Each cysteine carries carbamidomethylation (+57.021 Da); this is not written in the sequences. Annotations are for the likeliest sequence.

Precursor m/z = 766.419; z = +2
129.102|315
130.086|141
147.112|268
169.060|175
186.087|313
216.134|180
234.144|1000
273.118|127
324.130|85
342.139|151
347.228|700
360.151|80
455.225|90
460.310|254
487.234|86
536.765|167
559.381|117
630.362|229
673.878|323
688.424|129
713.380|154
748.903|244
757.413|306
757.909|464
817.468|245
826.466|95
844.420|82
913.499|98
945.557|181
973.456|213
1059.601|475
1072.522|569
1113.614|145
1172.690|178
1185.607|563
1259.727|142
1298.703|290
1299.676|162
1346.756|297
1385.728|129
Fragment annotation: 129.102 [y1-H2O], 130.086 [y1-NH3], 147.112 [y1], 169.060 [b2-NH3], 186.087 [b2], 216.134 [y2-H2O], 234.144 [y2], 273.118 [b3], 342.139 [b4-H2O], 347.228 [y3], 360.151 [b4], 455.225 [b5-H2O], 460.310 [y4], 487.234 [b9²⁺], 536.765 [b10²⁺], 559.381 [y5], 630.362 [y11²⁺], 673.878 [y12²⁺], 688.424 [y6], 757.413 [parent-H2O²⁺], 757.909 [parent-NH3²⁺], 817.468 [y7], 844.420 [b8], 945.557 [y8], 973.456 [b9], 1059.601 [y9], 1072.522 [b10], 1172.690 [y10], 1185.607 [b11], 1259.727 [y11], 1298.703 [b12], 1346.756 [y12], 1385.728 [b13]
Putative peptide: GQSSINKEEVILSK (confidence 0.99)
Theoretical neutral mass: 1530.8253 Da
Intensity explained: 90%
Bonds covered: 12 of 13
Protein match: Outer kinetochore KNL1 complex subunit KNL1 (KNL1, Q8NG31)
Location: 1482-1495
Taxon: Homo sapiens
Observed mass: 1530.823 Da
Residues whose order the peaks leave open: G1-Q2

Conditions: Source species: Homo sapiens. The sample was digested using trypsin. Fragment ions were generated by HCD.